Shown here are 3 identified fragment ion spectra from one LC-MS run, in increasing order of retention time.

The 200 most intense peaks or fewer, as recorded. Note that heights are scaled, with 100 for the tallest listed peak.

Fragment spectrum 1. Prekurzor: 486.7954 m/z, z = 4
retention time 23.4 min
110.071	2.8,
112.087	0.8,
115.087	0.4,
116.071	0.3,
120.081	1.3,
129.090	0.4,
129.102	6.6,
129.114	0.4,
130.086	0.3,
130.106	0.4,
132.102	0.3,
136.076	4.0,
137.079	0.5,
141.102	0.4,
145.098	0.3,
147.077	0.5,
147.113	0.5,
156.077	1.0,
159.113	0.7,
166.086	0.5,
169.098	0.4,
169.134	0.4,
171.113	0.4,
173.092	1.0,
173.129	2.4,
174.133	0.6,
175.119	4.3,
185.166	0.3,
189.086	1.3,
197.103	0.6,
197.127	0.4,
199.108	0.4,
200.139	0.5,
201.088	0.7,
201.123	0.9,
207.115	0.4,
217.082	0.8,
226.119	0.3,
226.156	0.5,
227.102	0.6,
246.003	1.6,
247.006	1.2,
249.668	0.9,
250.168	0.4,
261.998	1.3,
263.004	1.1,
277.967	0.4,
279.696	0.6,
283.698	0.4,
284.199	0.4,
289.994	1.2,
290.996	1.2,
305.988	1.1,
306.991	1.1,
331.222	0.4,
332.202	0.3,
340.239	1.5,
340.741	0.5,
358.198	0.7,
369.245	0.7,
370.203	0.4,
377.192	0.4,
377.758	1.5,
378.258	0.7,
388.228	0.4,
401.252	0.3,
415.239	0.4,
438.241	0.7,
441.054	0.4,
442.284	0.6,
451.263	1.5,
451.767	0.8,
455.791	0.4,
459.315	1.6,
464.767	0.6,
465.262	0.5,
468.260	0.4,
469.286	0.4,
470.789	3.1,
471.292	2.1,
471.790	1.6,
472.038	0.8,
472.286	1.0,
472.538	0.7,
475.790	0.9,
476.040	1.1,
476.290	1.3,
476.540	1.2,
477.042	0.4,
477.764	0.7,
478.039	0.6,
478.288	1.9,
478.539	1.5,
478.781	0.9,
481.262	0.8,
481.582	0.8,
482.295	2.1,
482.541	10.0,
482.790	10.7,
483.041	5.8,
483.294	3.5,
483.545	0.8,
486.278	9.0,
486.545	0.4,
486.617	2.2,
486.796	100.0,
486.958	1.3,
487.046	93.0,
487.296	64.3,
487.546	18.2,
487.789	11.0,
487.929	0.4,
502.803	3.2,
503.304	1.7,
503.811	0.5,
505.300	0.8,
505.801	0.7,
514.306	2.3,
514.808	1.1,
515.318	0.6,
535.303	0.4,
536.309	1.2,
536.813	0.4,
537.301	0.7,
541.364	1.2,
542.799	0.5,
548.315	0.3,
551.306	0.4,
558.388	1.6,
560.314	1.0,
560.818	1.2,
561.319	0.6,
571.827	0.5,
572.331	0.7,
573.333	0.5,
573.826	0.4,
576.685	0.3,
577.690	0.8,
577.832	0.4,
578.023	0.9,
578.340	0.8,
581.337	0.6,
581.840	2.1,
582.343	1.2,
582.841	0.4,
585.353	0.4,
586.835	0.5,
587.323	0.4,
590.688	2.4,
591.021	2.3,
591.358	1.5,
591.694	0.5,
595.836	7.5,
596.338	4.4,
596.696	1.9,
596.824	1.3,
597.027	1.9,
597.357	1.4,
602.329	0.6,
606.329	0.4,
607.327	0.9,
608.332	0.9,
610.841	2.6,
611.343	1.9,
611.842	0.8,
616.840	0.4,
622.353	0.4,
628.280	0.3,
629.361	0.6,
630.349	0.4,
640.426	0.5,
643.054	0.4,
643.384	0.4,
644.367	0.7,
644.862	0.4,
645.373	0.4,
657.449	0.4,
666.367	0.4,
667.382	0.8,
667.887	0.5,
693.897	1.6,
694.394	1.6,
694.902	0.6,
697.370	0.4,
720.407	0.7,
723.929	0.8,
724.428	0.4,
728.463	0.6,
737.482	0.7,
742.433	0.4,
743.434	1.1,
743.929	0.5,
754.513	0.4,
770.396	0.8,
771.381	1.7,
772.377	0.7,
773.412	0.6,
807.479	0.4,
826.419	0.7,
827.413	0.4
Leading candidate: GRKRLITDSYPVVKRR - firm, 99%
Calculated mass: 1943.1541 Da
Matched intensity: 76%
Order not shown by the fragments: G1-R2, K3-R4
Annotated peaks: 486.796 parent++++ | 487.046 parent++++ 13C | 487.296 parent++++ 13C2 | 487.546 parent++++ 13C3 | 482.790 parent-NH3++++ 13C | 482.541 parent-NH3++++ | 595.836 b10++ | 483.041 parent-NH3++++ 13C2 | 596.338 b10++ 13C | 175.119 y1+ | 136.076 immonium Y | 483.294 parent-NH3++++ 13C3 | 502.803 y8++ | 470.789 b8++ | 610.841 y10++ | 590.688 b15+++ | 591.021 b15+++ 13C | 514.306 b9++ | 482.295 parent-H2O++++ | 471.292 b8++ 13C | 611.343 y10++ 13C | 503.304 y8++ 13C | 558.388 y4+ | 693.897 b12++ | 694.394 b12++ 13C | 459.315 y3+ | 471.790 b8++ 13C2 | 591.358 b15+++ 13C2 | 377.758 y6++ | 189.086 int TD-CO | 560.818 y9++ 13C | 541.364 y4-NH3+ | 514.808 b9++ 13C | 743.434 b13++ | 560.314 y9++ | 249.668 b4++ | 578.023 y14+++ 13C | 217.082 int TD | 577.690 y14+++ | 667.382 y11++ | 723.929 y12++ | 611.842 y10++ 13C2 | 112.087 immonium R-NH3 | 505.300 b9-H2O++ | 737.482 y6-NH3+ | 369.245 y6-NH3++ | 505.801 b9-H2O++ 13C | 644.367 b11++ | 378.258 y6++ 13C | 442.284 y3-NH3+ | 561.319 y9++ 13C2 | 197.103 b2-NH3+ | 279.696 y4++ | 602.329 y10-NH3++ | 743.929 b13++ 13C | 667.887 y11++ 13C | 640.426 y5-NH3+ | 137.079 immonium Y 13C | 591.694 b15+++ 13C3 | 586.835 b10-H2O++ | 754.513 y6+ | 551.306 y9-H2O++ | 724.428 y12++ 13C | 197.127 int PV | 331.222 y2+ | 807.479 b14++ | 250.168 b4++ 13C | 657.449 y5+ | 129.114 immonium R | 169.134 int PV-CO | 587.323 b10-NH3++

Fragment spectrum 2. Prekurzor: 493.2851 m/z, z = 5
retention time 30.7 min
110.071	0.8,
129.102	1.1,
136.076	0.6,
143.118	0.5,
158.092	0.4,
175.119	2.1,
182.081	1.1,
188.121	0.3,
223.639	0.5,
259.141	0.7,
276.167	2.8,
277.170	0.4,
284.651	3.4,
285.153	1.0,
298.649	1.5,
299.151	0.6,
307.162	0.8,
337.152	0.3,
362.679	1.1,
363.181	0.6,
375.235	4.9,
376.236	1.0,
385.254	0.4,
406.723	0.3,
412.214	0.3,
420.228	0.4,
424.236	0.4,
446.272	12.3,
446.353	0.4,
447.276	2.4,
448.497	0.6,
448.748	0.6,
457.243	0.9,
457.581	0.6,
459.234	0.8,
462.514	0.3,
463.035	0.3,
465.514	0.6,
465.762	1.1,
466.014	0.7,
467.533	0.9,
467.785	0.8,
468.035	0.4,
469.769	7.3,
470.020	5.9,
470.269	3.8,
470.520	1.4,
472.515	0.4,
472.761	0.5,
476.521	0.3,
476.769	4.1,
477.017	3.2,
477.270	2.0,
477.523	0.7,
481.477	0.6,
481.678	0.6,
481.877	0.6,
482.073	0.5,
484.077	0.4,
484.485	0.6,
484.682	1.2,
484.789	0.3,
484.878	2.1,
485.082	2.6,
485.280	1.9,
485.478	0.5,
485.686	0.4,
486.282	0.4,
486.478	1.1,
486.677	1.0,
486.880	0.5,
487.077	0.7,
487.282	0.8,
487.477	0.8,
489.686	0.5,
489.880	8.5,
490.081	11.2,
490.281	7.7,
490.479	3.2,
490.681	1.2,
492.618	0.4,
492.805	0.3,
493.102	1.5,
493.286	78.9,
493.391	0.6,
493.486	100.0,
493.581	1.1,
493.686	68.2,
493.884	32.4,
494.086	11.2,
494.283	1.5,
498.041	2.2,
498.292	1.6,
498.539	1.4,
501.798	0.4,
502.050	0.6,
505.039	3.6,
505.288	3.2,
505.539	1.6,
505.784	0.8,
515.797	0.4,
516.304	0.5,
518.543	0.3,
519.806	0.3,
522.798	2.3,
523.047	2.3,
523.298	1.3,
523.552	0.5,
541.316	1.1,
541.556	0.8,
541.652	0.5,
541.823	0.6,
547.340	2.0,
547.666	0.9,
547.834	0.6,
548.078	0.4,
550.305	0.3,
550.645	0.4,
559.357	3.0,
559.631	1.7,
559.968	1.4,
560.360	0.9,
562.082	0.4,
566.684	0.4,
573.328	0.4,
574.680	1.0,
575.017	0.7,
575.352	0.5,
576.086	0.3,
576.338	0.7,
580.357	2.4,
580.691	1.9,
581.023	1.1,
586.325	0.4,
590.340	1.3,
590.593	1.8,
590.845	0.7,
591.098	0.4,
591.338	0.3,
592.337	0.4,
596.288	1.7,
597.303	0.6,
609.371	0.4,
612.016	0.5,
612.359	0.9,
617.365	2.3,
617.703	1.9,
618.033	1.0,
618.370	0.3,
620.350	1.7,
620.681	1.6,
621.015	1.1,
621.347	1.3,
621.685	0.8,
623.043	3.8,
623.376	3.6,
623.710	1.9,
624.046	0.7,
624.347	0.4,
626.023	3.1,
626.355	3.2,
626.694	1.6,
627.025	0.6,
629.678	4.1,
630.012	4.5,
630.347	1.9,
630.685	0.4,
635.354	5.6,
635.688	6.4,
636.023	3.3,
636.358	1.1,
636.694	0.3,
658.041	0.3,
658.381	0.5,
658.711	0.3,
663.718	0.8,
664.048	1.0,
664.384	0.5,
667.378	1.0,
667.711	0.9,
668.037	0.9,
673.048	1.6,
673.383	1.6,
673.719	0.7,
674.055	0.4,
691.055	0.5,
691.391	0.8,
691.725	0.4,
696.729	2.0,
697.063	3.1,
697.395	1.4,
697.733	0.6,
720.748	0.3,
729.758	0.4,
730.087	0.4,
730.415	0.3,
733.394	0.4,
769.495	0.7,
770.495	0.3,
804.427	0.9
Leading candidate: SGRSAHQVARYRPRAPIIAVTR - good, 90%
Calculated mass: 2461.3891 Da
Matched intensity: 70%
Order not shown by the fragments: S1-A5, A9-R12, P13-A15, P16-I17
Annotated peaks: 493.486 parent^5 13C | 493.286 parent^5 | 493.686 parent^5 13C2 | 493.884 parent^5 13C3 | 446.272 y4+ | 490.081 parent-NH3^5 13C | 489.880 parent-NH3^5 | 490.281 int VARY | 635.688 b17+++ 13C | 635.354 b17+++ | 375.235 y3+ | 623.043 y16+++ | 623.376 y16+++ 13C | 636.023 b17+++ 13C2 | 697.063 b19+++ 13C | 559.357 y5+ | 276.167 y2+ | 447.276 y4+ 13C | 580.357 y15+++ | 175.119 y1+ | 696.729 b19+++ | 580.691 y15+++ 13C | 623.710 y16+++ 13C2 | 596.288 b6+ | 673.383 b18+++ 13C | 673.048 b18+++ | 298.649 b6++ | 697.395 b19+++ 13C2 | 362.679 b7++ | 581.023 y15+++ 13C2 | 636.358 b17+++ 13C3 | 376.236 y3+ 13C | 457.243 b12+++ | 560.360 y5+ 13C | 110.071 immonium H | 459.234 b5+ | 624.046 y16+++ 13C3 | 769.495 y7+ | 259.141 y2-NH3+ | 673.719 b18+++ 13C2 | 136.076 immonium Y | 299.151 b6++ 13C | 697.733 b19+++ 13C3 | 363.181 b7++ 13C | 457.581 b12+++ 13C | 223.639 y4++ | 489.686 parent-H2O^5 | 730.087 b20+++ 13C | 158.092 y1-NH3+ | 573.328 int RYRP | 385.254 y7++ | 674.055 b18+++ 13C3 | 277.170 y2+ 13C | 729.758 b20+++ | 412.214 b8++ | 730.415 b20+++ 13C2 | 188.121 y3++ | 770.495 y7+ 13C

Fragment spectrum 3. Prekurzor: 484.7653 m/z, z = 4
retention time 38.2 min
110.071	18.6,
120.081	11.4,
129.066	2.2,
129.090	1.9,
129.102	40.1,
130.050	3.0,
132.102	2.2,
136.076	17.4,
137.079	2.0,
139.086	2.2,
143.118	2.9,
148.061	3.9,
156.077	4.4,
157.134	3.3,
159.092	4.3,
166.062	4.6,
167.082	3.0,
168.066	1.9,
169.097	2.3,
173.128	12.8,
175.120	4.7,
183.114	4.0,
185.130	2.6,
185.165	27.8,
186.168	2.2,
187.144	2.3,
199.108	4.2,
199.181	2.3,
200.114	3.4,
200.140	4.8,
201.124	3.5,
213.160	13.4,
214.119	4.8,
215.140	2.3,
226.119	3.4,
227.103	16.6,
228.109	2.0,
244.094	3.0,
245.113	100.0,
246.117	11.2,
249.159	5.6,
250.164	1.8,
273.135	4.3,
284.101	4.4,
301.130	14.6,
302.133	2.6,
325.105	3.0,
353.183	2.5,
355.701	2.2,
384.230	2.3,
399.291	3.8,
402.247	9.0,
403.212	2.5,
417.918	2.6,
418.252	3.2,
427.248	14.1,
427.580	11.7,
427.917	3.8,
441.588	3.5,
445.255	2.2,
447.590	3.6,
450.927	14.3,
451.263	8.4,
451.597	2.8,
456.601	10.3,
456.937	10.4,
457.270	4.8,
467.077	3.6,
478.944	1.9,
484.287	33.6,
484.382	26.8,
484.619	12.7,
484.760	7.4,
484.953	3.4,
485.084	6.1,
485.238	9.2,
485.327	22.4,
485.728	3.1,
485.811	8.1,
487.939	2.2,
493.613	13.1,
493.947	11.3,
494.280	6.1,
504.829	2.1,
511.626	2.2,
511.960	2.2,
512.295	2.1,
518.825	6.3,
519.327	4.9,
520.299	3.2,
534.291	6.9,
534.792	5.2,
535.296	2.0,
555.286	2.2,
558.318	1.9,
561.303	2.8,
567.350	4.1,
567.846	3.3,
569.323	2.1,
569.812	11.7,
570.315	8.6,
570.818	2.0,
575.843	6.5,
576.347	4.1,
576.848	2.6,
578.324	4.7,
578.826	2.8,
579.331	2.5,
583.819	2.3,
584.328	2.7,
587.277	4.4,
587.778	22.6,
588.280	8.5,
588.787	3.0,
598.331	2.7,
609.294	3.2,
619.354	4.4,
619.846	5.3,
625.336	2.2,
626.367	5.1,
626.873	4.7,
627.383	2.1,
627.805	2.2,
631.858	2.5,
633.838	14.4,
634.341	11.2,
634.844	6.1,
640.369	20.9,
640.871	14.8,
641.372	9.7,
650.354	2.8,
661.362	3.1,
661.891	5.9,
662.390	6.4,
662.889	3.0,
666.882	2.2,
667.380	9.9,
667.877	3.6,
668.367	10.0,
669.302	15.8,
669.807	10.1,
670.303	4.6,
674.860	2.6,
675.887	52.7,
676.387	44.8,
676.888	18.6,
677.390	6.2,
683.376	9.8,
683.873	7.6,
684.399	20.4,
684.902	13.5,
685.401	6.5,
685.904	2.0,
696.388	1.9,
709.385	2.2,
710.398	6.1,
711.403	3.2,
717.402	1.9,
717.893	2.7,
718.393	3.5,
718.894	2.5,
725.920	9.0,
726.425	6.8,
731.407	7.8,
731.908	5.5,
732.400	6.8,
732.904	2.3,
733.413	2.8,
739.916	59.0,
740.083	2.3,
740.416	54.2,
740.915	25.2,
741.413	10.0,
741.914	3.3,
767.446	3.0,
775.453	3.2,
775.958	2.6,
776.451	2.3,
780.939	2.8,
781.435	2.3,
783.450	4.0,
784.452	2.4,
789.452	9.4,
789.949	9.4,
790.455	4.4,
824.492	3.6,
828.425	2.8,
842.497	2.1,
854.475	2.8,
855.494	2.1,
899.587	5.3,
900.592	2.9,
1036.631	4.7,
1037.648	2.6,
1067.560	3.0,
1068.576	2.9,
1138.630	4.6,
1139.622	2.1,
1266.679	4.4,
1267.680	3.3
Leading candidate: LVAKLRAFHNEAQVNPE - firm, 99%
Calculated mass: 1935.0326 Da
Matched intensity: 47%
Order not shown by the fragments: L1-V2, A3-F8
Annotated peaks: 245.113 y2+ | 739.916 b13++ | 740.416 b13++ 13C | 675.887 b12++ | 676.387 b12++ 13C | 185.165 a2+ | 740.915 b13++ 13C2 | 640.369 b11++ | 110.071 immonium H | 676.888 b12++ 13C2 | 227.103 y2-H2O+ | 640.871 b11++ 13C | 450.927 b12+++ | 427.248 b11+++ | 213.160 b2+ | 493.613 b13+++ | 427.580 b11+++ 13C | 120.081 immonium F | 493.947 b13+++ 13C | 246.117 y2+ 13C | 741.413 b13++ 13C3 | 667.380 b12-NH3++ | 641.372 b11++ 13C2 | 789.949 b14++ 13C | 789.452 b14++ | 451.263 b12+++ 13C | 731.407 b13-NH3++ | 575.843 b10++ | 518.825 b9++ | 677.390 b12++ 13C3 | 494.280 b13+++ 13C2 | 731.908 b13-NH3++ 13C | 899.587 b8+ | 519.327 b9++ 13C | 200.140 int AK | 214.119 int VN | 790.455 b14++ 13C2 | 576.347 b10++ 13C | 148.061 y1+ | 427.917 b11+++ 13C2 | 667.877 b12-NH3++ 13C | 244.094 int NE | 130.050 y1-H2O+ | 900.592 b8+ 13C | 451.597 b12+++ 13C2 | 780.939 b14-NH3++ | 576.848 b10++ 13C2 | 631.858 b11-NH3++ | 384.230 b10+++ | 781.435 b14-NH3++ 13C | 186.168 a2+ 13C | 666.882 b12-H2O++ | 228.109 y2-H2O+ 13C

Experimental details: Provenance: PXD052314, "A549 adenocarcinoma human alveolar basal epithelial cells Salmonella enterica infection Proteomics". The study covers Escherichia coli and Homo sapiens. Experimental condition: strain: A549; material: cells. Digestion enzyme: none used. Spectra from Orbitrap Exploris 480, fragmentation method HCD.